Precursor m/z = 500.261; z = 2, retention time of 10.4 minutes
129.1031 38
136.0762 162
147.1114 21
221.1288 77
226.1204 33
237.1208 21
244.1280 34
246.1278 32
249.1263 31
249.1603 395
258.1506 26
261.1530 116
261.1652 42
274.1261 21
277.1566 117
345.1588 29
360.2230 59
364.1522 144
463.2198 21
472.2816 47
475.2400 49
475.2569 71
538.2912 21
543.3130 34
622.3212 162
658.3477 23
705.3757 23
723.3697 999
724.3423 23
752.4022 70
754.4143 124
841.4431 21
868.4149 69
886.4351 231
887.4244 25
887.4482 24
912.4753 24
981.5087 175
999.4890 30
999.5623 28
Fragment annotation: 147.1114 = y1+; 261.1530 = y2+; 360.2230 = y3+; 475.2569 = y4+; 622.3212 = y5+; 723.3697 = y6+; 886.4351 = y7+; 277.1566 = b2+; 129.1031 = y1-H2O+; 244.1280 = y2-NH3+; 868.4149 = y7-H2O+; 249.1603 = a2+; 221.1288 = int(TF-CO); 249.1263 = int(TF); 364.1522 = int(TFD); 463.2198 = int(TFDV); 136.0762 = Y immonium
Peptide candidates:
  LYTFDVNK, probability 99%
Precursor neutral mass: 998.507 Da

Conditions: This sample is of Strongyloides stercoralis origin. Conditions of this sample: material: infective third-stage larvae (iL3); time: 3 days agar plate culture; extract: RapiGest SF in TEAB lysate, tryptic digest. Proteins were proteolysed with trypsin. Instrument | TripleTOF 5600.